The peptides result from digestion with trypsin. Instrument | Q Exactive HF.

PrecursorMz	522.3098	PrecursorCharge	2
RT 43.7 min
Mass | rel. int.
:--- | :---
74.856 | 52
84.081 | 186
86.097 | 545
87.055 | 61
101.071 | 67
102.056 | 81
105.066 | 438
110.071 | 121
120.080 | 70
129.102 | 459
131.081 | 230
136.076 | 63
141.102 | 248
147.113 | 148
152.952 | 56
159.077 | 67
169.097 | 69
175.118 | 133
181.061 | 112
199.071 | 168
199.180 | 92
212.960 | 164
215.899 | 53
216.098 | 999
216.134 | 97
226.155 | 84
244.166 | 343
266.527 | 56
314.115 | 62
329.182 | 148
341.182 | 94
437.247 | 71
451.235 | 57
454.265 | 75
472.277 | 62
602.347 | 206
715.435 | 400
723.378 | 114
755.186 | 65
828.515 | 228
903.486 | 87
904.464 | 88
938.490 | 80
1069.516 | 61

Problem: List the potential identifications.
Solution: SQILSGTLPK
Estimated confidence: 98%
Close rivals: none

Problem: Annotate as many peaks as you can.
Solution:
147.113: y1
244.166: y2
602.347: y6
715.435: y7
828.515: y8
216.098: b2
329.182: b3
129.102: y1-H2O
226.155: y2-H2O
199.071: b2-NH3
131.081: int(GT-CO)
159.077: int(GT)
84.081: imm. K-NH3
86.097: imm. L/I
101.071: imm. Q